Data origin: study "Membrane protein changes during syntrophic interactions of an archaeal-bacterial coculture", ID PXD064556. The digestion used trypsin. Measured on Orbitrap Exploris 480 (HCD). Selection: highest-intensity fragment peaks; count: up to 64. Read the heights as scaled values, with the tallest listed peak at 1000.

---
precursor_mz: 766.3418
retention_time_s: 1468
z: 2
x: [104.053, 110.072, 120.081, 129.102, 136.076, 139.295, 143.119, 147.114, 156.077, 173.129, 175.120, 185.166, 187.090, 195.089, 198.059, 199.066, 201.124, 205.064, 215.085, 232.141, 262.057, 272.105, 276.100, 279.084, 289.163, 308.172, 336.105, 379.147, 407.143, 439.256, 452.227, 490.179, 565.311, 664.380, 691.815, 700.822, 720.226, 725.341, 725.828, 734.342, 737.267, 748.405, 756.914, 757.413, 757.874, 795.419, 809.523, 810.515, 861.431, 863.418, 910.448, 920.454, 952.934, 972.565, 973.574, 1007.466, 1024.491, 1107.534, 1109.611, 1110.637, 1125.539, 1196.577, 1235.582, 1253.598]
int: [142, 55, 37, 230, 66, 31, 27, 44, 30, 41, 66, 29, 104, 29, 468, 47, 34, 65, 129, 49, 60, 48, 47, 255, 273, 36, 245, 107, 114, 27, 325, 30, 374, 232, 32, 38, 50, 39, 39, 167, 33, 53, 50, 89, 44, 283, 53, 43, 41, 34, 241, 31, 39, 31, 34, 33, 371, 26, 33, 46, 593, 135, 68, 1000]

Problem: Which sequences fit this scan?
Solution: MM[+15.9949]GATNDMVLYGGR - good, 95%

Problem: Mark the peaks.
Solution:
1253.598  y12
1125.539  y10
565.311  y5
1024.491  y9
452.227  y4
795.419  y7
289.163  y3
279.084  b2
336.105  b3
910.448  y8
664.380  y6
734.342  prec-CH4SO^2
104.053  imm M
1196.577  y11
215.085  b2-CH4SO
407.143  b4
379.147  a4
1235.582  y12-H2O
136.076  imm Y
175.120  y1
205.064  int. M[+15.9949]G
232.141  y2
272.105  b3-CH4SO
276.100  int. M[+15.9949]GA
700.822  y13^2
737.267  b7
1007.466  y9-NH3
691.815  y13-H2O^2
490.179  b5-H2O
1107.534  y10-H2O